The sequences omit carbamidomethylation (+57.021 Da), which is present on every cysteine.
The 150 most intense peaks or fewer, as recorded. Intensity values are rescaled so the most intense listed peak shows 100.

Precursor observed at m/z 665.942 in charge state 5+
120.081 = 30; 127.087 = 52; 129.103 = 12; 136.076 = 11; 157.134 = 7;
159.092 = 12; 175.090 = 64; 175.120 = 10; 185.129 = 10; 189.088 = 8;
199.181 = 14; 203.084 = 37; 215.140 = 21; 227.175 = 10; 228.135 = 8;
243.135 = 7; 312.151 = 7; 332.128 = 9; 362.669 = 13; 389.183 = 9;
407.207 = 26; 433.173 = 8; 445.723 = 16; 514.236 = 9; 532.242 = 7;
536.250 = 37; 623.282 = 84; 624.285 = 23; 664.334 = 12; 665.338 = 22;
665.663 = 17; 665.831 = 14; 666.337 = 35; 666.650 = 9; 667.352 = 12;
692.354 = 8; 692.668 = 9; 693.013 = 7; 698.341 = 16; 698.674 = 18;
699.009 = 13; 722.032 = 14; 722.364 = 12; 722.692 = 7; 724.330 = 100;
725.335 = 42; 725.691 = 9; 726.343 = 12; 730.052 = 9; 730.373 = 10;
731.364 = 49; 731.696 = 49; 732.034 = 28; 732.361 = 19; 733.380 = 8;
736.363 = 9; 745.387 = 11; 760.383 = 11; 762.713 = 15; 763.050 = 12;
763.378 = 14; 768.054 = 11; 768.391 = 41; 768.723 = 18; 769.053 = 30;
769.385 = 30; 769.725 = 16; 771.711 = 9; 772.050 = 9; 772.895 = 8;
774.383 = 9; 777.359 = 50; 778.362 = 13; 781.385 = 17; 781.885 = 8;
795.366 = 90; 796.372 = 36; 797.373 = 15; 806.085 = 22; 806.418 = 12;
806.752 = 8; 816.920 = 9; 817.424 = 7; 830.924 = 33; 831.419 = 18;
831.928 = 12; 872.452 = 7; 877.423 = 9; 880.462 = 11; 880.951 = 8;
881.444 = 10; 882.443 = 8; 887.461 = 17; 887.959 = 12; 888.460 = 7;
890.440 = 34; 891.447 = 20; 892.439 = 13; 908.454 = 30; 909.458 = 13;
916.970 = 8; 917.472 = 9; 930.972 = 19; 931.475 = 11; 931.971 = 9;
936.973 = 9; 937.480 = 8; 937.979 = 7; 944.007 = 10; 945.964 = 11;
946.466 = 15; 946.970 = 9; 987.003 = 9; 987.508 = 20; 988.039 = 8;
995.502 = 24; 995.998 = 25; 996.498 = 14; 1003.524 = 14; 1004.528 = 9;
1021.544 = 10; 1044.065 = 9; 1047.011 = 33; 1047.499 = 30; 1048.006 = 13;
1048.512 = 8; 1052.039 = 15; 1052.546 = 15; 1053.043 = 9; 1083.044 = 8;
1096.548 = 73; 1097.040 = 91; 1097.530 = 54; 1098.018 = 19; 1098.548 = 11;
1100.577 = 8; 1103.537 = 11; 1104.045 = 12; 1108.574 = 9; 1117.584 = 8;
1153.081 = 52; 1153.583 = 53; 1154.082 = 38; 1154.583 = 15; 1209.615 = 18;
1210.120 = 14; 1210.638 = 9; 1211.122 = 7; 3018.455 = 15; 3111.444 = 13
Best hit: AMETVLSSHIHDLDKDTAGAVILLATSEMTR (90%)
Calculated monoisotopic mass: 3324.6694 Da; Matched intensity: 56%
Annotated peaks: 175.120 [y(1)]; 407.207 [y(3)]; 536.250 [y(4)]; 623.282 [y(5)]; 312.151 [y(5)^2]; 724.330 [y(6)]; 362.669 [y(6)^2]; 795.366 [y(7)]; 908.454 [y(8)]; 1021.544 [y(9)]; 203.084 [b(2)]; 332.128 [b(3)]; 433.173 [b(4)]; 532.242 [b(5)]; 1047.011 [b(20)^2]; 698.341 [b(20)^3]; 1096.548 [b(21)^2]; 731.364 [b(21)^3]; 1153.081 [b(22)^2]; 769.053 [b(22)^3]; 1209.615 [b(23)^2]; 777.359 [y(7)-18]; 389.183 [y(7)-18^2]; 890.440 [y(8)-18]; 445.723 [y(8)-18^2]; 1003.524 [y(9)-18]; 1117.584 [y(10)-17]; 880.462 [y(17)-17^2]; 1052.039 [y(20)-17^2]; 514.236 [b(5)-18]; 175.090 [a(2)]; 157.134 [int. LA-28]; 185.129 [int. LA]; 189.088 [int. TS]; 199.181 [int. IL-28]; 227.175 [int. IL]; 228.135 [int. GAV]; 624.285 [y(5)+i]; 698.674 [b(20)^3+i]; 699.009 [b(20)^3+2i]; 725.335 [y(6)+i]; 726.343 [y(6)+2i]; 731.696 [b(21)^3+i]; 732.034 [b(21)^3+2i]; 769.385 [b(22)^3+i]; 769.725 [b(22)^3+2i]; 778.362 [y(7)-18+i]; 796.372 [y(7)+i]; 797.373 [y(7)+2i]; 891.447 [y(8)-18+i]; 909.458 [y(8)+i]; 1004.528 [y(9)-18+i]; 1052.546 [y(20)-17^2+i]; 1053.043 [y(20)-17^2+2i]; 1097.040 [b(21)^2+i]; 1153.583 [b(22)^2+i]; 1154.082 [b(22)^2+2i]; 1154.583 [b(22)^2+3i]; 1210.120 [b(23)^2+i]

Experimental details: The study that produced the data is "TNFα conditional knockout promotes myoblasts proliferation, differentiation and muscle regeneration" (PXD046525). The biological material was derived from Mus musculus. Sample conditions: material: primary myoblasts; genotype: floxed control (Tnf flox); time: 2 days differentiation; extract: cytoplasmic protein fraction. Proteolysis was carried out with trypsin. MS/MS on Orbitrap Exploris 480, fragmentation by HCD.